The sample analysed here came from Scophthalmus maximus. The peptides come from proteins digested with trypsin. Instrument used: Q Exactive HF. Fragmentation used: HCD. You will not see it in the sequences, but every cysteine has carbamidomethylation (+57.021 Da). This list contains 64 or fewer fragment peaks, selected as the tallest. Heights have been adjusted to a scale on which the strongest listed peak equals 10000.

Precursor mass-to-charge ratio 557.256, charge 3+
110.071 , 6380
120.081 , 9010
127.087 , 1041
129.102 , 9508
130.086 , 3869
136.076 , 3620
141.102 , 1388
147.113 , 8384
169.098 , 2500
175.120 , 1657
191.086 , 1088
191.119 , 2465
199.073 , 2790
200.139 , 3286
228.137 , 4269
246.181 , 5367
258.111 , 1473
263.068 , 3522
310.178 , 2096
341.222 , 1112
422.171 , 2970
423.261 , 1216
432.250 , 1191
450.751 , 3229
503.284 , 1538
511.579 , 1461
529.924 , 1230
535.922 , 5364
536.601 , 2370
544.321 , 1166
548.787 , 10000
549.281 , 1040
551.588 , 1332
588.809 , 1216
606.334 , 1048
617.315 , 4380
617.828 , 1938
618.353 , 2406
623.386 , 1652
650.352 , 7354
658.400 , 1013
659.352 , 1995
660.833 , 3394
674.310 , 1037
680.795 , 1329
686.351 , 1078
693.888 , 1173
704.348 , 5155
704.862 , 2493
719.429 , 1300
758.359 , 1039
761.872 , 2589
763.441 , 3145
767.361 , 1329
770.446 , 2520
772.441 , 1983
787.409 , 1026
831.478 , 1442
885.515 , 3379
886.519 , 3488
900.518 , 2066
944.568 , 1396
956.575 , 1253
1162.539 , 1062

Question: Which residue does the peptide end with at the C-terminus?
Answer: Lysine, symbol K.

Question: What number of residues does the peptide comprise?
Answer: Peptide length = 15 residues.

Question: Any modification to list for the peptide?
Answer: Yes, the peptide is modified: oxidation on M1.

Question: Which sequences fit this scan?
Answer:
* M[+15.9949]DSSGFEHIFAGEVK - confident, 99%

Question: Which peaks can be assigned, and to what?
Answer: 110.071 -> imm. H; 120.081 -> imm. F; 129.102 -> y1-H2O; 130.086 -> y1-NH3; 147.113 -> y1; 199.073 -> b2-CH4SO; 246.181 -> y2; 258.111 -> int(AGE); 263.068 -> b2; 432.250 -> y4; 450.751 -> y8 2+; 503.284 -> y5; 535.922 -> precursor-CH4SO 3+; 551.588 -> precursor-NH3 3+; 588.809 -> y10 2+; 617.315 -> y11 2+; 650.352 -> y6; 660.833 -> y12 2+; 704.348 -> y13 2+; 761.872 -> y14 2+; 763.441 -> y7

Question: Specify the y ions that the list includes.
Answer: y1, y2, y4, y5, y6, y7, y8, y10, y11, y12, y13 and y14.